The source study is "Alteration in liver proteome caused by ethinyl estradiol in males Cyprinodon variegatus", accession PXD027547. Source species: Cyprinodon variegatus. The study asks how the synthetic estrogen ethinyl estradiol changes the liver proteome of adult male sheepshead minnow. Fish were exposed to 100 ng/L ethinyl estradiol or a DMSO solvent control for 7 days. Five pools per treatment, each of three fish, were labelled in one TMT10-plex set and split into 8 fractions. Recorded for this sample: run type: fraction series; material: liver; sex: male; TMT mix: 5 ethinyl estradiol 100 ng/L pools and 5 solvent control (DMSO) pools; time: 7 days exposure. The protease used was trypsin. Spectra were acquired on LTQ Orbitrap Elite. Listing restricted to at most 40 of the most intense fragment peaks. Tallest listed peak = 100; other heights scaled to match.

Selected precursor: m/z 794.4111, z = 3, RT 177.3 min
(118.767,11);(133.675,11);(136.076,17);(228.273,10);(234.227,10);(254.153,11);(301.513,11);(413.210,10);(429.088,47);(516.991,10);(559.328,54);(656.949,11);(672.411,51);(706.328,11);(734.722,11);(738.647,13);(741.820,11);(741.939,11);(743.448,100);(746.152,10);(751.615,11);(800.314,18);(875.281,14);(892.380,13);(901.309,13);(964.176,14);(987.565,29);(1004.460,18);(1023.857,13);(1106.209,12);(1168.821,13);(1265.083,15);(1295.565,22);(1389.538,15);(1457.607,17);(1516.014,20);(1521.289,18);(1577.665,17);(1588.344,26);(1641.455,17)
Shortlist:
1. [+229.1629]-ITDIAPFVGYALNEDQTER (prob. 90%)
Theoretical neutral mass: 2380.2113 Da; Precursor error: +0.1 ppm; Explained intensity: 35%; Cleavages seen: 5 of 18; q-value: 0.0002; Protein's organism: Cyprinodon variegatus
Fragment matches: 743.45 is b5; 559.33 is b3; 672.41 is b4; 987.57 is b7; 1004.46 is y8; 136.08 is imm(Y)